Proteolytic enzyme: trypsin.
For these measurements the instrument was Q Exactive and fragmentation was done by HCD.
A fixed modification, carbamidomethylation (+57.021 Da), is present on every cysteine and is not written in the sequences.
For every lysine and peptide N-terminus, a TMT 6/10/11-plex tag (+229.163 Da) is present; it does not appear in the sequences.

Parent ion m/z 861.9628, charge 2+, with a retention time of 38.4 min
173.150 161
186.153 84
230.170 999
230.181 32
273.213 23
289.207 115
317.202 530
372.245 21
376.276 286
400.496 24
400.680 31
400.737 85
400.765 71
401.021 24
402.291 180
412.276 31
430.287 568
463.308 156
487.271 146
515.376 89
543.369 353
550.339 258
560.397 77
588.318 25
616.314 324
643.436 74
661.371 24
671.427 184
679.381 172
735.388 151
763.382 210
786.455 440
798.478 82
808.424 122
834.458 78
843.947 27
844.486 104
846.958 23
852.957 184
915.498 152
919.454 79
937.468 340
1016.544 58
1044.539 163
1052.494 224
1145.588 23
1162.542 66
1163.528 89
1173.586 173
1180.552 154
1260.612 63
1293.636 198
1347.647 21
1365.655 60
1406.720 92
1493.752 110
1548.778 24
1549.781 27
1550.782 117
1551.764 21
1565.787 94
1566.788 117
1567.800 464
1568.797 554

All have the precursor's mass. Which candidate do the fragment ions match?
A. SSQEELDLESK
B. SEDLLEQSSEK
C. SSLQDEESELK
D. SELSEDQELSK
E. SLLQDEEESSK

Answer E: SLLQDEEESSK. Ion matches (b and y): 6 for A, 6 for B, 4 for C, 6 for D and 20 for E.

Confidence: 99%
Identified fragments:
  376.276 y1
  463.308 y2
  550.339 y3
  679.381 y4
  808.424 y5
  937.468 y6
  1052.494 y7
  1180.552 y8
  1293.636 y9
  1406.720 y10
  317.202 b1
  430.287 b2
  543.369 b3
  671.427 b4
  786.455 b5
  915.498 b6
  1044.539 b7
  1173.586 b8
  1260.612 b9
  1347.647 b10
  661.371 y4-H2O
  919.454 y6-H2O
  1162.542 y8-H2O
  1163.528 y8-NH3
  412.276 b2-H2O
  289.207 a1
  402.291 a2
  515.376 a3
  643.436 a4
  1016.544 a7
  1145.588 a8
  852.957 precursor-H2O++
  230.170 tag ion